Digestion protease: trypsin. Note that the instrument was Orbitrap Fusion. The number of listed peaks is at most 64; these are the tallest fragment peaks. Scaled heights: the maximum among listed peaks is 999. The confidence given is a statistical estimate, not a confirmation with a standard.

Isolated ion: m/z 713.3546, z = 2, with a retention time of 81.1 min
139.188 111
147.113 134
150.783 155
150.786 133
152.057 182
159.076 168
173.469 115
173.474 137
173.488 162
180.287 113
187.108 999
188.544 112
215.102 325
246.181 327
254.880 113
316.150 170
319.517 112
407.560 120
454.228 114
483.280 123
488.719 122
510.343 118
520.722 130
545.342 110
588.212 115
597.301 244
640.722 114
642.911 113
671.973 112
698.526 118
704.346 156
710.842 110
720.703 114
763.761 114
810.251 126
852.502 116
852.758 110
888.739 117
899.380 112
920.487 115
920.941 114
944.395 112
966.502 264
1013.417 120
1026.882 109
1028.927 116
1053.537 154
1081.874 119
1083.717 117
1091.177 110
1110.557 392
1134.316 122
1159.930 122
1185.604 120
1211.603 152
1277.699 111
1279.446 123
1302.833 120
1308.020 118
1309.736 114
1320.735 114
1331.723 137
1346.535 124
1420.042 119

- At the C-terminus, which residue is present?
  K, lysine.

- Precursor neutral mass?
  In daltons, 1424.695, from (m/z − 1.00728) × 2.

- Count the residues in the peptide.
  Number of residues: 13.

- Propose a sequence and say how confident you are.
  DVTGSGSNYWIVK
Certainty: almost certain, 99%

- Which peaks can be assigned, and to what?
  187.108 [a2], 1110.557 [y10], 246.181 [y2], 215.102 [b2], 966.502 [y8], 597.301 [y11-18^2+], 316.150 [b3], 704.346 [parent-18^2+], 1053.537 [y9], 1211.603 [y11], 147.113 [y1], 545.342 [y4]

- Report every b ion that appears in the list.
  b2 and b3.

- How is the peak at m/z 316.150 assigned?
  m/z 316.150 is identified as b3, representing the first 3 residues (DVT), charge 1+.